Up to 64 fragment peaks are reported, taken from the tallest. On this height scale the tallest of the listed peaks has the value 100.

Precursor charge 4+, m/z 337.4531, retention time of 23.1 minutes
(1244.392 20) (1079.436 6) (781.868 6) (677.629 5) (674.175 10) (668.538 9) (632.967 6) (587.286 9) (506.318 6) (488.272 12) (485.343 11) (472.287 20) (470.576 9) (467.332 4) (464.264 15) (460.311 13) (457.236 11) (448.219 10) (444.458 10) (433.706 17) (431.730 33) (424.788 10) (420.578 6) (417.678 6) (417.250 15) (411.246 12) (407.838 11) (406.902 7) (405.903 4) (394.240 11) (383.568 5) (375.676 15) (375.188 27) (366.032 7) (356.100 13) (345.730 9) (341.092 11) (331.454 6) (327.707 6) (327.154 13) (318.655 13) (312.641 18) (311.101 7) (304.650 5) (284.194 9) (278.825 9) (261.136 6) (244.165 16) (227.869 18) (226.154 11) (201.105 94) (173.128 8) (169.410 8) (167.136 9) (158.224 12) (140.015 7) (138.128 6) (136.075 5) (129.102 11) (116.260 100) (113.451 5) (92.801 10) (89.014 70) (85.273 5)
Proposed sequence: PTHYHLLLKPK (confident)
PTMs: none; Calculated mass: 1345.7870 Da; Protein match: protein-tyrosine-phosphatase (A0A8R1WPE9); Organism: Bombyx mori; Precursor neutral mass: 1345.783 Da; Termini: one end was not made by the enzyme
Ions assigned:
y1-H2O 129.102
imm Y 136.075
y2-H2O 226.154
y2 244.165
b6 2+ 375.188
y9 3+ 383.568
y10 3+ 417.250
y7 2+ 424.788
b7 2+ 431.730
y4-H2O 467.332
y4 485.343
b8 2+ 488.272
y8 2+ 506.318

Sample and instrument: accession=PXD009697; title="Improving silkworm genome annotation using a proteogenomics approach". Species sampled: Bombyx mori. Protease: trypsin. Spectra were acquired on LTQ Orbitrap.